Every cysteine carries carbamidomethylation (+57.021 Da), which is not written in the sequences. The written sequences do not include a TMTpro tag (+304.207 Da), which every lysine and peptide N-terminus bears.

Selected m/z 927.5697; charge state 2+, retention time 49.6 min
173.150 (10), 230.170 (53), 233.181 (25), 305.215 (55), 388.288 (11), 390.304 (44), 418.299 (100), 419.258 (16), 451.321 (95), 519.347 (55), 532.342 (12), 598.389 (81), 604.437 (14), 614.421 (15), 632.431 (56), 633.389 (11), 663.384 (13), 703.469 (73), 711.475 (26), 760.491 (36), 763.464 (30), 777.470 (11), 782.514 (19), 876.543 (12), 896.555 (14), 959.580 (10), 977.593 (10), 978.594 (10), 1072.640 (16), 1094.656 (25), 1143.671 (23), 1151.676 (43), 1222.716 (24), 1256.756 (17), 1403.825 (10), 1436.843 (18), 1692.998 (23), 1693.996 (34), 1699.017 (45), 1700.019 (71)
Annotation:
451.321 y1 +K
598.389 y2 +F
711.475 y3 +I
782.514 y4 +A
896.555 y5 +N
1094.656 y7 +PT
1151.676 y8 +G
1222.716 y9 +A
1436.843 y11 +TL
418.299 b1 +I
519.347 b2 +T
632.431 b3 +L
703.469 b4 +A
760.491 b5 +G
1072.640 b8 +PTN
1143.671 b9 +A
1256.756 b10 +I
1403.825 b11 +F
614.421 b3-18
390.304 a1
604.437 a3
305.215 whole tag
Top candidate: ITLAGPTNAIFK (prob. 99%)
Formula: C74[13C]14H146N16[15N]4O22
Explained intensity: 68%
Bond coverage: 10 of 11
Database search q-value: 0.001
Protein match: Poly(rC)-binding protein 2 (PCBP2, Q15366)
Peptide ends: one end was not made by the enzyme
Order not fixed by the main ion series: P6-T7

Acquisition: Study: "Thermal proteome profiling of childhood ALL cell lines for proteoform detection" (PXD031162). Organism(s): Homo sapiens. Experimental condition: material: cells; health: childhood B cell precursor acute lymphoblastic leukemia; extract: soluble protein after heat treatment; fraction: 56. Digest: trypsin. Run on Q Exactive HF, fragmented with HCD.